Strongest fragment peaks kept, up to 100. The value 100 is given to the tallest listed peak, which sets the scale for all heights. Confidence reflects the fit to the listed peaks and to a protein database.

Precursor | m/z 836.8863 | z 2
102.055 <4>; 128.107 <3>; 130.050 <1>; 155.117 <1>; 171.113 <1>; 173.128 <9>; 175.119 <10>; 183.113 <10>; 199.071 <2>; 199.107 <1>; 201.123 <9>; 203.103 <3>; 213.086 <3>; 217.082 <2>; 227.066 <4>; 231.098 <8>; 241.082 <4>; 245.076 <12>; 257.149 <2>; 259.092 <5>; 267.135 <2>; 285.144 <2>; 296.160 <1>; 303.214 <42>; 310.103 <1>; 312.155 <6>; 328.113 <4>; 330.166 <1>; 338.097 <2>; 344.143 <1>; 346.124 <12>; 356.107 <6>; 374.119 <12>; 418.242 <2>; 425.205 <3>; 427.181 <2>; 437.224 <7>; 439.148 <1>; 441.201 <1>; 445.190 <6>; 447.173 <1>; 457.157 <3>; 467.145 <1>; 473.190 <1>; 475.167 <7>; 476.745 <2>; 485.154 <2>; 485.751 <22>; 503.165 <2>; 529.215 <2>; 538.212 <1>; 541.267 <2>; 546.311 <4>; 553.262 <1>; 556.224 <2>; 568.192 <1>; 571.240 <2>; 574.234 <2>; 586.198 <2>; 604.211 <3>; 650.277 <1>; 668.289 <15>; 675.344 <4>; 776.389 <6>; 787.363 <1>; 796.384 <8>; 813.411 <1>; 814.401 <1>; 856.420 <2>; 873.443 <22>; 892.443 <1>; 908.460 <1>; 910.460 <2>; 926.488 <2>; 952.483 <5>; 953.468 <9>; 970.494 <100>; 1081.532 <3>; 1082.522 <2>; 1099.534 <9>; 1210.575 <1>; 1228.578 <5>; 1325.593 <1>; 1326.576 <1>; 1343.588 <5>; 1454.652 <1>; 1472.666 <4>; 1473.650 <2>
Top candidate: VTEDEEPPTEQDKR [firm]
Mods: none
Formula: C68H109N19O30
Calculated mass: 1671.7588 Da
Matched intensity: 84%
Cleavages seen: 11 of 13
Marked peaks: 175.119 [y1] | 303.214 [y2] | 418.242 [y3] | 675.344 [y5] | 776.389 [y6] | 873.443 [y7] | 437.224 [y7++] | 970.494 [y8] | 485.751 [y8++] | 1099.534 [y9] | 1228.578 [y10] | 201.123 [b2] | 330.166 [b3] | 445.190 [b4] | 574.234 [b5] | 856.420 [y7-NH3] | 952.483 [y8-H2O] | 953.468 [y8-NH3] | 476.745 [y8-H2O++] | 1081.532 [y9-H2O] | 541.267 [y9-H2O++] | 1210.575 [y10-H2O] | 1325.593 [y11-H2O] | 1326.576 [y11-NH3] | 183.113 [b2-H2O] | 312.155 [b3-H2O] | 427.181 [b4-H2O] | 556.224 [b5-H2O] | 173.128 [a2] | 171.113 [internal-PT-CO] | 199.107 [internal-PT] | 203.103 [internal-TE-CO] | 213.086 [internal-TE-H2O] | 217.082 [internal-ED-CO] | 227.066 [internal-ED-H2O] | 231.098 [internal-TE] | 241.082 [internal-EE-H2O] | 245.076 [internal-ED] | 259.092 [internal-EE] | 296.160 [internal-PPT] | 328.113 [internal-TED-H2O] | 346.124 [internal-TED] | 356.107 [internal-EDE-H2O] | 374.119 [internal-EDE] | 425.205 [internal-EPPT] | 475.167 [internal-TEDE] | 503.165 [internal-EDEE] | 553.262 [internal-PPTEQ] | 668.289 [internal-PPTEQD] | 102.055 [immonium E]

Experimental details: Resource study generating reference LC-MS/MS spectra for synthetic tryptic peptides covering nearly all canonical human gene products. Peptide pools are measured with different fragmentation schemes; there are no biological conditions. Tandem mass spectra were obtained by HCD. Material: synthetic peptides.